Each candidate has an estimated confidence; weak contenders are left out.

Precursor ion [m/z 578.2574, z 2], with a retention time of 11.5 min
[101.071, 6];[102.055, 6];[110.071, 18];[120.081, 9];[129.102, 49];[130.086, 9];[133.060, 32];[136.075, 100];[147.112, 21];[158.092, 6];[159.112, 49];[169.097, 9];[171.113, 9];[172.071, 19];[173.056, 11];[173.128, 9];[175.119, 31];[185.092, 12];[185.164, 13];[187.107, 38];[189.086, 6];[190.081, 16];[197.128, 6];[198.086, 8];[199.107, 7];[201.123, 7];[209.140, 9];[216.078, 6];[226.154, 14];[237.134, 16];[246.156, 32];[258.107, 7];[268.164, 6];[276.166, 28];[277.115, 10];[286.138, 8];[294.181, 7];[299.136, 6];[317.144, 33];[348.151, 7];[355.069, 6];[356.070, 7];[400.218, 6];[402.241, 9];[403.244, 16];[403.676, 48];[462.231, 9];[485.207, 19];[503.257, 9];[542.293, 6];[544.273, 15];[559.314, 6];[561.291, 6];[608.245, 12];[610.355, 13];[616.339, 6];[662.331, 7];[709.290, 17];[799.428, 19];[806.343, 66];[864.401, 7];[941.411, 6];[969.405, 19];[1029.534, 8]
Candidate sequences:
  SVYPTC(cam)SDAR (0.99)
PTMs: carbamidomethylation on C6 | Molecular formula: C47H74N14O18S | Monoisotopic mass: 1154.5026 Da | Backbone bonds with an ion: 6 of 9 | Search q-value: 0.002 | Observed mass: 1154.500 Da | Termini: one end was not made by the enzyme
Annotated peaks:
[101.071, 6] [unknown];[102.055, 6] [unknown];[110.071, 18] [unknown];[120.081, 9] [unknown];[129.102, 49] [unknown];[130.086, 9] [unknown];[133.060, 32] [unknown];[136.075, 100] [Imm-Y];[147.112, 21] [unknown];[158.092, 6] [y1-NH3];[159.112, 49] [a2];[169.097, 9] [b2-H2O];[171.113, 9] [PT-CO internal];[172.071, 19] [unknown];[173.056, 11] [unknown];[173.128, 9] [unknown];[175.119, 31] [y1];[185.092, 12] [unknown];[185.164, 13] [unknown];[187.107, 38] [b2];[189.086, 6] [unknown];[190.081, 16] [unknown];[197.128, 6] [unknown];[198.086, 8] [unknown];[199.107, 7] [PT internal];[201.123, 7] [unknown];[209.140, 9] [unknown];[216.078, 6] [unknown];[226.154, 14] [unknown];[237.134, 16] [unknown];[246.156, 32] [y2];[258.107, 7] [unknown];[268.164, 6] [unknown];[276.166, 28] [unknown];[277.115, 10] [unknown];[286.138, 8] [unknown];[294.181, 7] [unknown];[299.136, 6] [unknown];[317.144, 33] [unknown];[348.151, 7] [unknown];[355.069, 6] [unknown];[356.070, 7] [unknown];[400.218, 6] [unknown];[402.241, 9] [unknown];[403.244, 16] [unknown];[403.676, 48] [y7 2+];[462.231, 9] [unknown];[485.207, 19] [y8 2+];[503.257, 9] [unknown];[542.293, 6] [unknown];[544.273, 15] [unknown];[559.314, 6] [unknown];[561.291, 6] [unknown];[608.245, 12] [y5];[610.355, 13] [unknown];[616.339, 6] [unknown];[662.331, 7] [unknown];[709.290, 17] [y6];[799.428, 19] [unknown];[806.343, 66] [y7];[864.401, 7] [unknown];[941.411, 6] [unknown];[969.405, 19] [y8];[1029.534, 8] [unknown]

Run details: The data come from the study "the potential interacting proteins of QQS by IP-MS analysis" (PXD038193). Material from Arabidopsis thaliana was analysed. Conditions of this sample: material: anthers; time: flower stage 12-15; genotype: wild type; extract: anti-FLAG immunoprecipitation. Proteins were digested with trypsin. Fragmentation by HCD; spectra measured on LTQ.